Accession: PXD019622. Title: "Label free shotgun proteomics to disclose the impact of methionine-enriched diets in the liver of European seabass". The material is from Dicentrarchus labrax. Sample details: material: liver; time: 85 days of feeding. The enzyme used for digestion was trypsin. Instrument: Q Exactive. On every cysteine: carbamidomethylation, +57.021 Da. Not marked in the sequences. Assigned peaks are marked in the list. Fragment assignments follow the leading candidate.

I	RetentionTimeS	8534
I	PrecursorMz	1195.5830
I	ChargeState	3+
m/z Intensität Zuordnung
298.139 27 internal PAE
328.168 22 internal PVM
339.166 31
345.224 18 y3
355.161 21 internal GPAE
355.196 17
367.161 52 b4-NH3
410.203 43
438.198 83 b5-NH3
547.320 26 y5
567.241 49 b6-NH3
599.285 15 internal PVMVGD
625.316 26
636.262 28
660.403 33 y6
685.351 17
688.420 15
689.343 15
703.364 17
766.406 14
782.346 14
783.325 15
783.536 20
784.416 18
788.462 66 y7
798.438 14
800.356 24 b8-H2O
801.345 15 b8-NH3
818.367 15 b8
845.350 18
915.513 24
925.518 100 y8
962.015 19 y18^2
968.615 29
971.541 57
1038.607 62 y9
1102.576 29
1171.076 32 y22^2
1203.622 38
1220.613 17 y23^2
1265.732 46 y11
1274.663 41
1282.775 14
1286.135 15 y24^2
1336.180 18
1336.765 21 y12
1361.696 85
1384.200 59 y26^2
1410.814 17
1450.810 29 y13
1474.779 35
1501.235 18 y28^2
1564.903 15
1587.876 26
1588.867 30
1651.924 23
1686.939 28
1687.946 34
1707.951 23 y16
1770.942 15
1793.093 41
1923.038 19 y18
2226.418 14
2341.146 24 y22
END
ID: QTGPAESFPVMVGDMDNTGSLNAQVIHQLTTAVR (90%)
Mods: none
Formula: C152H246N44O52S2
Calculated monoisotopic mass: 3583.7399 Da
Mass error: -3.6 ppm
Share of listed intensity explained: 50%
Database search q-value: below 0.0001
Precursor neutral mass: 3583.727 Da
Order not fixed by the main ion series: Q1-E6, S7-F8, P9-V10, G13-D16, N17-T18, G19-L21, Q24-V25, A32-R34
Probably co-isolated: LSSSTQVVLLSATMPADVLEVTK (2+, m/z 1195.15): 688.42 is y6, 703.36 is b7, 915.51 is b9, 971.54 is y9, 1102.58 is y10, 1203.62 is y11, 1274.66 is y12, 1361.70 is y13, 1474.78 is y14, 1686.94 is y16